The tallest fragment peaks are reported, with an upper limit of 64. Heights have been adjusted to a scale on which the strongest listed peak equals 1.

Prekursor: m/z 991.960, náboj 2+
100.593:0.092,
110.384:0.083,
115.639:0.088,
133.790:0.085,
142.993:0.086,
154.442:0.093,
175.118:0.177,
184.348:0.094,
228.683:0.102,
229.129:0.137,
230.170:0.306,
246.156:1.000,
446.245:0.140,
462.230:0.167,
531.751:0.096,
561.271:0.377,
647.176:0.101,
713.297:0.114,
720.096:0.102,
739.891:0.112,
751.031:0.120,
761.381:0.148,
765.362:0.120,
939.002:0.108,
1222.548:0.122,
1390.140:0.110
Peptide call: [TMT6plex]-SEDFGVNEDLADTDAR (good, 90%)
Elemental formula: C79[13C]4H128N21[15N]O34; Intensity explained: 63%; Backbone bonds with an ion: 7 of 15; Stretches of unproven order: S1-E2, F4-G5, V6-D9, L10-D12, T13-D14
Annotated peaks: 175.118: y1 | 246.156: y2 | 462.230: y4 | 761.381: y7 | 446.245: b2 | 561.271: b3 | 765.362: b5 | 1222.548: b9 | 229.129: y2-NH3 | 230.170: tag ion

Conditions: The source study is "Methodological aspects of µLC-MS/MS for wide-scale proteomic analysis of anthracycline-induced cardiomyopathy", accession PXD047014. The biological material was derived from Oryctolagus cuniculus. Sample details: strain: New Zealand White; material: left ventricular myocardium; tmt channels: daunorubicin-treated and saline control, 3 animals each. Protein digestion was performed with trypsin. Instrument: Q Exactive; fragmentation: HCD.